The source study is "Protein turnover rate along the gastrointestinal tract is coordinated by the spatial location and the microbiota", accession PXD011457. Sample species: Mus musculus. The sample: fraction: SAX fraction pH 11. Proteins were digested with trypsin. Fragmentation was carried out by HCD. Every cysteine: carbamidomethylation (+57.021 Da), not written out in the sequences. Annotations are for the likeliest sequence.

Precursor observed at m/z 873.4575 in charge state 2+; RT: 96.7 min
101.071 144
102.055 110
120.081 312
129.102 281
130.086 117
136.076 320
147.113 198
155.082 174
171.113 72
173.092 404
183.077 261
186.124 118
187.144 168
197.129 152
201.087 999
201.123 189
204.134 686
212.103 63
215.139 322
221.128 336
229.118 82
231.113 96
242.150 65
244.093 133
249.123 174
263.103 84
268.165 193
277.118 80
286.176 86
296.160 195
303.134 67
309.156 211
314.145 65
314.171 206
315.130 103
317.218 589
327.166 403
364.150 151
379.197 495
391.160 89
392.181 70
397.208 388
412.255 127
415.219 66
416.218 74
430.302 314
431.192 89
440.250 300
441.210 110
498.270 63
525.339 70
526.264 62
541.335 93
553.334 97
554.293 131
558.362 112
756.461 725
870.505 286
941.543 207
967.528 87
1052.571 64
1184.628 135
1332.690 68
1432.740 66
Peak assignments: 147.11 y1 +K; 204.13 y2 +G; 317.22 y3 +L; 430.30 y4 +I; 558.36 y5 +Q; 756.46 y7 +PT; 870.51 y8 +N; 941.54 y9 +A; 1184.63 y11 +DQ; 1432.74 y13 +TF; 201.09 b2 +EA; 314.17 b3 +L; 415.22 b4 +T; 129.10 y1-H2O; 130.09 y1-NH3; 186.12 y2-H2O; 541.34 y5-NH3; 1052.57 y10-NH3; 183.08 b2-H2O; 296.16 b3-H2O; 397.21 b4-H2O; 102.06 a1; 173.09 a2; 286.18 a3; 171.11 int(LG); 187.14 int(LT-CO); 197.13 int(LT-H2O); 212.10 int(NP); 215.14 int(LT); 221.13 int(TF-CO); 231.11 int(TF-H2O); 242.15 int(QI); 244.09 int(DQ); 249.12 int(TF); 263.10 int(FD); 309.16 int(PTQ-H2O); 314.15 int(QAN); 315.13 int(DQA); 327.17 int(PTQ); 364.15 int(TFD); 391.16 int(FDQ); 412.26 int(QILG); 440.25 int(PTQI); 441.21 int(NPTQ); 553.33 int(PTQIL); 101.07 Q immonium; 120.08 F immonium
Likeliest peptide: EALTFDQANPTQILGK
Conf.: very high
Calculated monoisotopic mass: 1744.8996 Da
Explained intensity: 82%
Bond coverage: 12 of 15
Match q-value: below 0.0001
Protein match: Phospholipase A-2-activating protein (Plaa, P27612)
Position in protein: 539-554
Protein's organism: Mus musculus
Observed mass: 1744.900 Da
Order taken from the database: E1-A2, D6-Q7, P10-T11